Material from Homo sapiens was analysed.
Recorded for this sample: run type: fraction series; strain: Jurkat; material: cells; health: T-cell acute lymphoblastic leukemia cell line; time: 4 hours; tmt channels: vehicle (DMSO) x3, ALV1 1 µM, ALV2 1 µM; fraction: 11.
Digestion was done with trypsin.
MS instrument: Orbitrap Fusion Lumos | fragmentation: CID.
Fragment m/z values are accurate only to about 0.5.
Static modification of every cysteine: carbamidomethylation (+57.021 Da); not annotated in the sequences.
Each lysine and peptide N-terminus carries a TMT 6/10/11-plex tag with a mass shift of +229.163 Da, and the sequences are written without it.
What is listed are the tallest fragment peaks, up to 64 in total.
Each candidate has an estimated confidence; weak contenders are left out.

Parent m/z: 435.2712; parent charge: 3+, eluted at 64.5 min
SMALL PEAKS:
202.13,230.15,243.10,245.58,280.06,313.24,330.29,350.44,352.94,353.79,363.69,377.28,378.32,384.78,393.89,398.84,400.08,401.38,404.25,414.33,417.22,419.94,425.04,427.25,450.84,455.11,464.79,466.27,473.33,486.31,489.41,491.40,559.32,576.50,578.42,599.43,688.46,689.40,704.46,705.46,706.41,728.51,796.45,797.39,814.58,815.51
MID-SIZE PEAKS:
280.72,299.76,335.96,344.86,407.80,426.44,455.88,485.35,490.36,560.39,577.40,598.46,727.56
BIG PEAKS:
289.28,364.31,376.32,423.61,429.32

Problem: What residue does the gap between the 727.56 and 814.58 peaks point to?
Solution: For a gap of 87.02, the match is serine (S), with residue mass 87.03.

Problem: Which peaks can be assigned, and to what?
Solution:
429.32	p-H2O^3
364.31	b5^2
289.28	y3^2
376.32	y1
727.56	b5
598.46	b4
407.80	b6^2
490.36	y2
577.40	y3
485.35	b3
344.86	y4-H2O^2
299.76	b4^2
455.88	b7-H2O^2
560.39	y3-NH3
464.79	b7^2
398.84	b6-H2O^2
353.79	y4^2
377.28	y1 M+1
728.51	b5 M+1
814.58	b6
599.43	b4 M+1
578.42	y3 M+1
688.46	y4-H2O
486.31	b3 M+1
491.40	y2 M+1
414.33	b2
815.51	b6 M+1
706.41	y4

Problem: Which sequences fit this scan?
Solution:
#1 LAALESNK | 99%

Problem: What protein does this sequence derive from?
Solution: Serine/threonine-protein kinase tousled-like 1 (TLK1, Q9UKI8), residues 221 to 228.